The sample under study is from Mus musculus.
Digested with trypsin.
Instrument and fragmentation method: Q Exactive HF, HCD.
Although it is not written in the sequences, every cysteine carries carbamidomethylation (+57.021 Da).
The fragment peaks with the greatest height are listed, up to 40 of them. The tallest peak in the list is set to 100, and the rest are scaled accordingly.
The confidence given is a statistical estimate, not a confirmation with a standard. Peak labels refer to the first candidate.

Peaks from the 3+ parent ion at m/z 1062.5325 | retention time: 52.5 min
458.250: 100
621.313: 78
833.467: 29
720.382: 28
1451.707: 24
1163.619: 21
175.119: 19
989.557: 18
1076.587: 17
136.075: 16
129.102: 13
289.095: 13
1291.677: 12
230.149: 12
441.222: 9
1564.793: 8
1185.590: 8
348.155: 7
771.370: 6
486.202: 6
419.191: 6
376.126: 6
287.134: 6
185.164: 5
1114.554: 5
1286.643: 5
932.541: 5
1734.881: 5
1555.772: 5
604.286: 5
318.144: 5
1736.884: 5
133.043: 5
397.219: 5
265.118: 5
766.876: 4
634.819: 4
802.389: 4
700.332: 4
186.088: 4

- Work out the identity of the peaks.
  175.119: y1 +R, 458.250: y3 +PW, 621.313: y4 +Y, 720.382: y5 +V, 833.467: y6 +I, 932.541: y7 +V, 989.557: y8 +G, 1076.587: y9 +S, 1163.619: y10 +S, 1291.677: y11 +Q, 1451.707: y12 +C, 1564.793: y13 +I, 1736.884: y15 +TA, 186.088: b2 +GQ, 287.134: b3 +T, 1114.554: b10, 1185.590: b11 +A, 1286.643: b12 +T, 1734.881: b16, 441.222: y3-NH3, 604.286: y4-NH3, 1555.772: y27-H2O^2, 397.219: b4-H2O, 634.819: b12-H2O^2, 766.876: b14-H2O^2, 802.389: b15-H2O^2, 230.149: internal TK, 265.118: internal TY, 289.095: internal CQ, 376.126: internal CQS, 486.202: internal PLCD, 700.332: internal PLCDTL, 133.043: imm(C(cam)), 136.075: imm(Y)

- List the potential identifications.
  - GQTKPLCDTLATYTAICQSSGVIVYPWR, 99%

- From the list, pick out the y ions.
  y1, y3, y4, y5, y6, y7, y8, y9, y10, y11, y12, y13 and y15.